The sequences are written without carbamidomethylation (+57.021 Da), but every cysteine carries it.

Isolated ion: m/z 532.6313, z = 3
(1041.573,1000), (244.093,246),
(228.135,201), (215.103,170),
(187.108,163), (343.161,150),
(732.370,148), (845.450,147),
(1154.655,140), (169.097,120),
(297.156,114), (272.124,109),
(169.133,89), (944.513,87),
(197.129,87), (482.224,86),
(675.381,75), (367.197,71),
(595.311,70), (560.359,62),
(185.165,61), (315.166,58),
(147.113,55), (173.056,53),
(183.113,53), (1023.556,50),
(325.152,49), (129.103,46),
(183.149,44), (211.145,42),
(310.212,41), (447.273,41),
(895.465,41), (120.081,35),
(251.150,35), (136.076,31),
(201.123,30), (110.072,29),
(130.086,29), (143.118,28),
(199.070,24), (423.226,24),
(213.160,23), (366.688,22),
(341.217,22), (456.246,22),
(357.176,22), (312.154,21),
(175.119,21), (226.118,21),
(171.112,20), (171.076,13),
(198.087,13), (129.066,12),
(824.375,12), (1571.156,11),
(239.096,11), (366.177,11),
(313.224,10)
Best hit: VDGAVLPVLHLN[Deamidated]GYK (confident, 99%)
Modified residues: deamidation on N12 | Monoisotopic mass: 1594.8719 Da | Precursor error: +0.1 ppm | Share of listed intensity explained: 86% | Bond coverage: 12 of 14 | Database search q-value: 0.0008 | Taxon: Verticillium dahliae | Measured neutral mass: 1594.872 Da | Stretches of unproven order: V1-D2, G13-Y14
Peak annotations: 147.113 -> y1+ +K, 367.197 -> y3+ +GY, 482.224 -> y4+ +N[Deamidated], 595.311 -> y5+ +L, 732.370 -> y6+ +H, 366.688 -> y6++, 845.450 -> y7+ +L, 423.226 -> y7++, 944.513 -> y8+ +V, 1041.573 -> y9+ +P, 1154.655 -> y10+ +L, 215.103 -> b2+ +VD, 272.124 -> b3+ +G, 343.161 -> b4+ +A, 129.103 -> y1-H2O+, 130.086 -> y1-NH3+, 325.152 -> b4-H2O+, 187.108 -> a2+, 315.166 -> a4+, 129.066 -> internal GA, 143.118 -> internal AV-CO, 169.133 -> internal PV-CO, 171.112 -> internal AV, 173.056 -> internal DG, 183.149 -> internal LP-CO, 185.165 -> internal VL-CO, 197.129 -> internal PV, 211.145 -> internal LP, 213.160 -> internal VL, 228.135 -> internal GAV, 244.093 -> internal DGA, 251.150 -> internal LH, 310.212 -> internal VLP, 341.217 -> internal GAVL, 366.177 -> internal HLN[Deamidated], 447.273 -> internal PVLH, 560.359 -> internal PVLHL, 675.381 -> internal PVLHLN[Deamidated], 110.072 -> H immonium, 136.076 -> Y immonium

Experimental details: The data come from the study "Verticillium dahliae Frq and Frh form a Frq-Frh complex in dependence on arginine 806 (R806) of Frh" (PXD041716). The sample comes from Verticillium dahliae JR2. The sample: strain: JR2; material: mycelium; medium: simulated xylem medium; time: 2 days; extract: GFP pull-down eluate. Proteins were subjected to digestion with trypsin. Acquisition was done on Q Exactive HF. Note that fragments of known charge are reported as if singly charged.